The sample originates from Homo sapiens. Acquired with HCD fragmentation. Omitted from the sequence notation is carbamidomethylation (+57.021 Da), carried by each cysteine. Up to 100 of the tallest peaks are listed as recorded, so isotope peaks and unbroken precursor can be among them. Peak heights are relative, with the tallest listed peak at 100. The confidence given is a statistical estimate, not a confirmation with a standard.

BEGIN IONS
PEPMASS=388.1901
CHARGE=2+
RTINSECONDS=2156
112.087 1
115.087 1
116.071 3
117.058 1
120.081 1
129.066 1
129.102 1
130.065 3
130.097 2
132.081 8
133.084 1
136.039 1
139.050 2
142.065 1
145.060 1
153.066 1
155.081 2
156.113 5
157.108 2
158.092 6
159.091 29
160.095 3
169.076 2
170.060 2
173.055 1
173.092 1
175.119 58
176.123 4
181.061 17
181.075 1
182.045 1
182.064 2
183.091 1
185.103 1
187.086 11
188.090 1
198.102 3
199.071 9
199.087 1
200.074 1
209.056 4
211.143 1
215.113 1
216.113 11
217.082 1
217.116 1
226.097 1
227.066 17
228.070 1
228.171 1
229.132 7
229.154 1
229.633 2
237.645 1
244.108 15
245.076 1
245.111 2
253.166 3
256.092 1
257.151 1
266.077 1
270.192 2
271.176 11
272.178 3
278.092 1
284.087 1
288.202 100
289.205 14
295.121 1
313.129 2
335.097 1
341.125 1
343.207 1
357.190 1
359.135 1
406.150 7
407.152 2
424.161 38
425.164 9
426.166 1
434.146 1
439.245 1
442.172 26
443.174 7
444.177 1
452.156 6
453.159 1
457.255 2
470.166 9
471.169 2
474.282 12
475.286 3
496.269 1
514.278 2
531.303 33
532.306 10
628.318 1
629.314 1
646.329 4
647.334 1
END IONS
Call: EDGWIR, probability 0.99
PTMs: none
Calculated mass: 774.3661 Da
Error: -0.5 ppm
Bonds covered: 5 of 5
Precursor neutral mass: 774.366 Da
Residues the ladder does not order: none
Explained peaks:
112.09 → imm(R-NH3)
145.06 → DG-CO internal
157.11 → y1-H2O
158.09 → y1-NH3
159.09 → imm(W)
160.10 → imm(W) isotope
173.06 → DG internal
175.12 → y1
176.12 → y1 isotope
216.11 → GW-CO internal
217.08 → a2
217.12 → GW-CO internal isotope
227.07 → b2-H2O
228.07 → b2-H2O isotope
244.11 → GW internal
245.08 → b2
245.11 → GW internal isotope
270.19 → y2-H2O
271.18 → y2-NH3
272.18 → y2-NH3 isotope
284.09 → b3-H2O
288.20 → y2
289.21 → y2 isotope
357.19 → GWI internal
359.14 → DGW internal
457.26 → y3-NH3
470.17 → b4-H2O
471.17 → b4-H2O isotope
474.28 → y3
475.29 → y3 isotope
514.28 → y4-NH3
531.30 → y4
532.31 → y4 isotope
628.32 → y5-H2O
646.33 → y5
647.33 → y5 isotope